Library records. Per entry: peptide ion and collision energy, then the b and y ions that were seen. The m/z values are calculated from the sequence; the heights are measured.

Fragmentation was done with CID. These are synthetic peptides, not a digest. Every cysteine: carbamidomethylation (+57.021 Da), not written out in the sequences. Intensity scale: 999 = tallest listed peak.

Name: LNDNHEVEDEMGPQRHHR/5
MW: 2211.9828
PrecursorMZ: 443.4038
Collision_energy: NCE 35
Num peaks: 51
150.417 5 y3+++
175.119 154 y1
202.451 8 y4+++
225.122 20 y3++
228.134 136 b2
245.137 86 y5+++
277.488 167 y6+++
296.495 185 y7+++
297.635 65 b5++
303.173 30 y4++
312.178 66 y2
340.175 447 y8+++
343.161 118 b3
362.156 61 b6++
367.202 34 y5++
383.189 155 y9+++
411.691 135 b7++
415.728 936 y6++
421.532 196 y10+++
444.239 2 y7++
449.237 35 y3
457.204 33 b4
476.212 67 b8++
497.569 999 y12+++
509.759 746 y8++
533.725 302 b9++
540.583 41 y13+++
574.281 138 y9++
586.269 41 y14+++
594.263 47 b5
598.247 588 b10++
605.338 28 y4
624.284 66 y15+++
631.794 318 y10++
634.611 55 b16+++
662.626 65 y16+++
663.767 23 b11++
680.298 11 b17+++
692.278 33 b12++
696.315 129 y11++
700.640 10 y17+++
723.306 13 b6
733.396 7 y5
810.371 5 y13++
822.374 40 b7
882.884 4 b15++
951.413 14 b16++
951.417 14 b8
1050.457 7 y17++
1066.444 20 b9
1195.486 3 b10

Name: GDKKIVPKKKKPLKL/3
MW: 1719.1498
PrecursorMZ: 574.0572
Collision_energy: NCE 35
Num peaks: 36
260.197 80 y2
299.718 2 y5++
301.151 40 b3
321.203 6 b6++
363.765 20 y6++
369.729 16 b7++
373.281 9 y3
427.813 291 y7++
429.246 102 b4
433.777 223 b8++
470.334 170 y4
491.860 15 y8++
497.824 266 b9++
540.387 401 y9++
542.330 236 b5
589.921 264 y10++
598.429 176 y5
625.919 144 b11++
641.398 278 b6
646.463 999 y11++
674.445 18 b12++
710.510 943 y12++
726.524 412 y6
730.987 398 b13++
738.451 15 b7
774.558 60 y13++
795.035 158 b14++
832.071 4 y14++
854.619 209 y7
866.546 119 b8
982.714 23 y8
994.641 18 b9
1079.766 79 y9
1122.736 7 b10
1178.835 2 y10
1291.919 3 y11

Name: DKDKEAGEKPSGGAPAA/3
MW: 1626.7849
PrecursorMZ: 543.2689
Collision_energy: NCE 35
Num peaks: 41
161.092 4 y2
244.129 5 b2
258.145 242 y3
308.650 1 b5++
329.182 7 y4
344.169 4 b6++
359.156 9 b3
372.680 2 b7++
378.206 2 y9++
386.203 1 y5
437.201 11 b8++
442.727 4 y10++
443.225 3 y6
471.238 8 y11++
487.251 7 b4
501.249 34 b9++
506.757 7 y12++
530.257 9 y7
549.775 3 b10++
571.278 2 y13++
593.291 9 b11++
616.294 7 b5
621.802 15 b12++
627.310 19 y8
635.325 3 y14++
650.312 33 b13++
685.831 999 b14++
692.839 52 y15++
734.357 28 b15++
744.352 5 b7
755.405 14 y9
769.876 518 b16++
873.395 23 b8
884.447 4 y10
941.469 2 y11
1001.490 3 b9
1012.506 5 y12
1098.543 1 b10
1141.548 1 y13
1185.575 1 b11
1242.596 1 b12

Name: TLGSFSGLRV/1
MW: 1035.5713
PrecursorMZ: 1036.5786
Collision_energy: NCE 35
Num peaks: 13
359.193 20 b4
387.271 34 y3
444.293 79 y4
506.261 24 b5
531.325 159 y5
593.293 20 b6
650.314 41 b7
678.393 121 y6
763.398 61 b8
765.425 69 y7
822.447 134 y8
919.500 999 b9
935.531 120 y9

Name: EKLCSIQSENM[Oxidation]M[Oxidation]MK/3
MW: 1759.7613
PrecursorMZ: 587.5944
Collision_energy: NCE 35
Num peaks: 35
186.118 3 b3++
213.098 10 y3++
266.133 9 b4++
278.153 42 y2
286.616 19 y4++
343.637 373 y5++
366.191 132 b6++
371.229 41 b3
408.158 119 y6++
425.189 165 y3
430.221 350 b7++
451.674 615 y7++
515.704 845 y8++
531.260 203 b4
538.258 341 b9++
572.224 342 y4
572.246 342 y9++
595.280 18 b10++
615.762 198 y10++
618.292 74 b5
668.797 32 b11++
686.267 768 y5
695.777 151 y11++
731.376 313 b6
742.315 40 b12++
752.319 193 y12++
807.835 474 b13++
815.310 289 y6
816.367 130 y13++
859.434 178 b7
902.342 999 y7
946.466 44 b8
1030.400 223 y8
1075.509 21 b9
1483.623 2 b12

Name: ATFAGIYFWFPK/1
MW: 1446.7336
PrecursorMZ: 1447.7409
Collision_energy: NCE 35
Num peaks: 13
561.303 70 b6
577.313 312 y4
724.366 396 b7
724.382 396 y5
871.435 134 b8
887.445 514 y6
1000.529 216 y7
1057.514 696 b9
1057.551 696 y8
1128.588 65 y9
1204.583 999 b10
1275.656 168 y10
1301.635 114 b11

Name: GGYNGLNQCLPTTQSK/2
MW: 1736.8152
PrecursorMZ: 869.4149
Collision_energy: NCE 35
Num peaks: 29
278.114 6 b3
362.203 37 y3
392.156 11 b4
449.178 5 b5
463.251 81 y4
531.766 7 y9++
562.262 31 b6
564.299 38 y5
588.788 10 y10++
645.330 13 y11++
661.352 999 y6
673.840 50 y12++
676.305 100 b7
730.862 160 y13++
774.436 192 y7
804.363 87 b8
840.904 80 y15++
934.466 186 y8
964.394 27 b9
1062.525 145 y9
1077.478 218 b10
1174.531 23 b11
1176.568 287 y10
1275.579 34 b12
1289.652 67 y11
1346.673 98 y12
1376.626 59 b13
1460.716 8 y13
1591.717 42 b15

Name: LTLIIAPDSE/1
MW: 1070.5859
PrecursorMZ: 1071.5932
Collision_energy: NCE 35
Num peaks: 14
328.223 8 b3
350.119 12 y3
441.307 29 b4
447.172 999 y4
518.209 392 y5
554.391 30 b5
625.428 236 b6
631.293 102 y6
722.481 27 b7
744.377 29 y7
837.508 40 b8
857.461 33 y8
924.540 285 b9
958.509 12 y9

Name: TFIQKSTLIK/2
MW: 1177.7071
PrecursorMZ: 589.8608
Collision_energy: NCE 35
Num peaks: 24
249.123 280 b2
260.197 53 y2
345.231 7 y6++
353.200 9 b6++
362.207 75 b3
373.281 33 y3
403.724 2 b7++
409.261 18 y7++
460.266 19 b8++
465.803 656 y8++
474.329 69 y4
490.266 52 b4
516.808 12 b9++
539.337 206 y9++
561.361 999 y5
618.361 29 b5
689.456 425 y6
705.393 32 b6
806.441 28 b7
817.514 430 y7
919.525 138 b8
930.598 427 y8
1032.609 188 b9
1077.667 2 y9